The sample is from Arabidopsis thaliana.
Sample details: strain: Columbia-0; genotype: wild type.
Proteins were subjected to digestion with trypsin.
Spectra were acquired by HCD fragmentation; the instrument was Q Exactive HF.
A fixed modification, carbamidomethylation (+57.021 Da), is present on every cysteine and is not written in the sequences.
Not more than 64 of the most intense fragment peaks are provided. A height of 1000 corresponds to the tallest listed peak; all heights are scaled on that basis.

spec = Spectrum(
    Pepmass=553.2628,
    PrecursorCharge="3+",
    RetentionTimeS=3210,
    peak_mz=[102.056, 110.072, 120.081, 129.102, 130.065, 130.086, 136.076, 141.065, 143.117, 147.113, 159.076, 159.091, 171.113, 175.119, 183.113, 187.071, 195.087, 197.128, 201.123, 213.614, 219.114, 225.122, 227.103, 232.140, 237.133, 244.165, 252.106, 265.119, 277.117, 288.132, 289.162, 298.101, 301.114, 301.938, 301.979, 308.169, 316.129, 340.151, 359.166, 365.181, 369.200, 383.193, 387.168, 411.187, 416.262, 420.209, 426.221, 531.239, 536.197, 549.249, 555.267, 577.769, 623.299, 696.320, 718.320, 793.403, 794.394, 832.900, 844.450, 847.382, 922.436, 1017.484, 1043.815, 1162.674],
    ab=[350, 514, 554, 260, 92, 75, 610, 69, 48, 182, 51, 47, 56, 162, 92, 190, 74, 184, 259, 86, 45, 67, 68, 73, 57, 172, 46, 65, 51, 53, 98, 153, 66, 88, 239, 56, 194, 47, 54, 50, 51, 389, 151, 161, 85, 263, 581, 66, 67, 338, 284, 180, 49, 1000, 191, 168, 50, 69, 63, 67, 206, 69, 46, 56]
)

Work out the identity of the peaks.
175.119 (y1), 232.140 (y2), 369.200 (y3), 426.221 (y4), 213.614 (y4^2), 555.267 (y5), 718.320 (y6), 1017.484 (y9), 577.769 (y10^2), 187.071 (b2), 316.129 (b3-H2O), 387.168 (b4-H2O), 623.299 (b6-H2O), 793.403 (b8-H2O), 922.436 (b9-H2O), 102.056 (a1), 159.076 (a2), 143.117 (AV-CO internal), 171.113 (AV internal), 195.087 (HG internal), 219.114 (FA internal), 237.133 (VH internal), 308.169 (AVH internal), 110.072 (imm(H)), 120.081 (imm(F)), 136.076 (imm(Y))

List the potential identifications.
1. EGFAVHGIEYEGHGR | 0.99

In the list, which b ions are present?
b2.